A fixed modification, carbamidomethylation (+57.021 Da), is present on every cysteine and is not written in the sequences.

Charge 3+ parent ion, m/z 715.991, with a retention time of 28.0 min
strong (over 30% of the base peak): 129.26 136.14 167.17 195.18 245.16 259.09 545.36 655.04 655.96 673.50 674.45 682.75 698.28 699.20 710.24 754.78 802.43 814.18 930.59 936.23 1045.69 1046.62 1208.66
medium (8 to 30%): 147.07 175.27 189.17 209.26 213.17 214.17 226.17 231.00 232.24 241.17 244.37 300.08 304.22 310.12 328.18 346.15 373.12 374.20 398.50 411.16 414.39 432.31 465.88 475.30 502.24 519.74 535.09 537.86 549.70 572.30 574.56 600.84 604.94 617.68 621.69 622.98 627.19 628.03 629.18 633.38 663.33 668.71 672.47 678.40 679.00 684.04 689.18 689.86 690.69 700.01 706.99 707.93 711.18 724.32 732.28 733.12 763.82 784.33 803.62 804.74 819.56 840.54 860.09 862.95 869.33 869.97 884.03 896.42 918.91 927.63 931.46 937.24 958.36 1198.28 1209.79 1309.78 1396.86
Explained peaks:
175.27,y1+
304.22,y2+
432.31,y3+
545.36,y4+
673.50,y5+
802.43,y6+
930.59,y7+
1045.69,y8+
1208.66,y9+
604.94,y9++
1309.78,y10+
1396.86,y11+
699.20,y11++
763.82,y12++
814.18,y13++
936.23,y15++
259.09,b2-NH3+
373.12,b3-H2O+
502.24,b4-H2O+
732.28,b6-H2O+
710.24,prec-H2O+++
136.14,imm. Y
674.45,y5+ isotope
803.62,y6+ isotope
931.46,y7+ isotope
1046.62,y8+ isotope
1209.79,y9+ isotope
Hits:
- QM[Oxidation]DETESTYDKEKLQER	99%
PTMs: oxidation on M2; Calculated monoisotopic mass: 2144.9532 Da; Share of listed intensity explained: 42%; Backbone bonds with an ion: 14 of 16

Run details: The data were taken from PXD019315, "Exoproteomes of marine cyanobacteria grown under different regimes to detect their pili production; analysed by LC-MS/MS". This one is from Synechococcus sp. Digestion was done with trypsin. Instrument: Orbitrap Fusion; fragmentation: HCD. MS2 resolution: low (0.5 m/z tolerance).